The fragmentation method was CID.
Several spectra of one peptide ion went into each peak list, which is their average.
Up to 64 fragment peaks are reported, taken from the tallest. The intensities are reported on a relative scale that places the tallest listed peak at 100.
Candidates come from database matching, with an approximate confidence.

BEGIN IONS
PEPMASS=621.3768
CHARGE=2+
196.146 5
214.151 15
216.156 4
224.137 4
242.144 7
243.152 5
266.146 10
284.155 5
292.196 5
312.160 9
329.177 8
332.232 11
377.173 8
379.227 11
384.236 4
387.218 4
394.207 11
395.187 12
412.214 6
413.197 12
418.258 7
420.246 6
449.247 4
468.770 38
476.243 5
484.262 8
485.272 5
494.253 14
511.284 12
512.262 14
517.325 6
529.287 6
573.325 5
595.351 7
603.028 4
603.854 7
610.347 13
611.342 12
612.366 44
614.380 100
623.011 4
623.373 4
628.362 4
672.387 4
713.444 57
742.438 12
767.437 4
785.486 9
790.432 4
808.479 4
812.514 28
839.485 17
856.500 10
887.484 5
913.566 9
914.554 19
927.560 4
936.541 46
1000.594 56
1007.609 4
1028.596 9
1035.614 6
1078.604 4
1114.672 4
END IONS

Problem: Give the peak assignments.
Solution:
ion	m/z
y4	418.258
y5	517.325
y6	614.380
y7	713.444
y8	812.514
y9	913.566
y10	1000.594
b2	242.144
b3	329.177
b5	529.287
b6	628.362
b2-H2O	224.137
b3-NH3	312.160
b4-H2O	412.214
b4-NH3	413.197
b5-H2O	511.284
b5-NH3	512.262
b6-H2O	610.347
b6-NH3	611.342
b11-NH3	1078.604
a2	214.151
precursor-H2O²⁺	612.366
internal-PVS-H2O	266.146
internal-PVS	284.155
internal-STVV	387.218

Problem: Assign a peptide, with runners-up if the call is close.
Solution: QLSTVVPVSIAK, confident, 99%

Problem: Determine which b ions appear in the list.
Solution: b2, b3, b5 and b6.

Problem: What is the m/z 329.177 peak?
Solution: m/z 329.177 is due to b3, that is, the first 3 residues (QLS), charge 1+.

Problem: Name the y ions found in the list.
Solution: y4, y5, y6, y7, y8, y9 and y10.

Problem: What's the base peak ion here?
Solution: Ion y6 is the peak at m/z 614.380: the last 6 residues (PVSIAK), charge 1+.